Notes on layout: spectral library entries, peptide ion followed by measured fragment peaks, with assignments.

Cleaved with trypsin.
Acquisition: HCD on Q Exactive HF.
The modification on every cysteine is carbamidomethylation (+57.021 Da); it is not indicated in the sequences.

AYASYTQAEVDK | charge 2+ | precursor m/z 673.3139
mz 101.072 abund 0.03 <Imm-Q>
mz 129.103 abund 0.04 <y_1-H2O>
mz 131.118 abund 0.06
mz 136.076 abund 0.72 <Imm-Y>
mz 147.113 abund 0.03 <y_1>
mz 152.909 abund 0.03
mz 159.077 abund 0.04 <int. AS>
mz 167.020 abund 0.06
mz 175.119 abund 0.06
mz 178.053 abund 0.06
mz 186.086 abund 0.03
mz 186.123 abund 0.16
mz 197.128 abund 0.03
mz 207.092 abund 0.05
mz 207.113 abund 1.00 <a_2>
mz 210.025 abund 0.11
mz 225.124 abund 0.06
mz 235.108 abund 0.75 <b_2>
mz 242.150 abund 0.26
mz 244.131 abund 0.03 <y_2-H2O>
mz 251.104 abund 0.03 <int. SY>
mz 257.234 abund 0.03
mz 262.139 abund 0.05 <y_2>
mz 282.030 abund 0.03
mz 283.143 abund 0.04
mz 302.086 abund 0.23
mz 304.128 abund 0.05 <int. YAS-H2O>
mz 306.145 abund 0.17 <b_3>
mz 311.139 abund 0.04
mz 322.139 abund 0.03 <int. YAS>
mz 361.207 abund 0.06 <y_3>
mz 375.165 abund 0.06 <b_4-H2O>
mz 418.741 abund 0.11
mz 424.190 abund 0.03
mz 484.287 abund 0.06
mz 490.250 abund 0.14 <y_4>
mz 499.299 abund 0.07
mz 561.289 abund 0.07 <y_5>
mz 598.372 abund 0.07
mz 689.343 abund 0.05 <y_6>
mz 726.426 abund 0.52
mz 733.357 abund 0.04
mz 790.396 abund 0.31 <y_7>
mz 837.452 abund 0.05
mz 903.474 abund 0.06
mz 953.451 abund 0.23 <y_8>
mz 967.568 abund 0.04
mz 1040.490 abund 0.36 <y_9>
mz 1111.525 abund 0.50 <y_10>
mz 1160.587 abund 0.04
Reliability: almost certain, 99%

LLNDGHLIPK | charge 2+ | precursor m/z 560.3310
mz 101.071 abund 0.10
mz 102.055 abund 0.29
mz 104.053 abund 0.05
mz 120.081 abund 0.05
mz 129.102 abund 0.38 <y_1-H2O>
mz 130.086 abund 0.20 <y_1-NH3>
mz 136.075 abund 0.15
mz 143.081 abund 0.14
mz 147.113 abund 0.43 <y_1>
mz 155.081 abund 0.29
mz 173.092 abund 0.73
mz 173.128 abund 0.16
mz 175.119 abund 0.05
mz 185.165 abund 0.20
mz 191.085 abund 0.15
mz 199.181 abund 0.82 <a_2>
mz 201.087 abund 0.34
mz 201.122 abund 0.09
mz 209.250 abund 0.13
mz 209.275 abund 0.09
mz 213.161 abund 0.17
mz 215.140 abund 0.04
mz 226.155 abund 0.17 <y_2-H2O>
mz 227.176 abund 0.22 <b_2>
mz 228.134 abund 0.04 <int. LN>
mz 244.166 abund 1.00 <y_2>
mz 260.197 abund 0.13
mz 302.079 abund 0.11
mz 357.249 abund 0.11 <y_3>
mz 421.256 abund 0.06 <int. GHLI>
mz 423.197 abund 0.05 <int. DGHL>
mz 424.155 abund 0.05 <int. NDGH>
mz 447.247 abund 0.13 <y_8^2>
mz 503.788 abund 0.12 <y_9^2>
mz 510.287 abund 0.05
mz 511.299 abund 0.04
mz 536.286 abund 0.08
mz 537.240 abund 0.20
mz 607.289 abund 0.04
mz 620.803 abund 0.05
mz 621.297 abund 0.16
mz 622.329 abund 0.10 <a_6>
mz 625.317 abund 0.04
mz 629.805 abund 0.04
mz 633.301 abund 0.04 <b_6-NH3>
mz 650.327 abund 0.58 <b_6>
mz 664.410 abund 0.05 <y_6>
mz 708.332 abund 0.11
mz 738.849 abund 0.21
mz 746.381 abund 0.04 <b_7-NH3>
mz 763.408 abund 0.32 <b_7>
mz 779.436 abund 0.12 <y_7>
mz 791.392 abund 0.11
mz 807.404 abund 0.06
mz 860.476 abund 0.04
mz 869.446 abund 0.05
mz 876.501 abund 0.24 <b_8>
mz 893.487 abund 0.55 <y_8>
mz 904.456 abund 0.04
mz 906.469 abund 0.10
mz 1006.558 abund 0.05 <y_9>
mz 1016.514 abund 0.05
mz 1130.544 abund 0.06
mz 1131.561 abund 0.04
Reliability: almost certain, 99%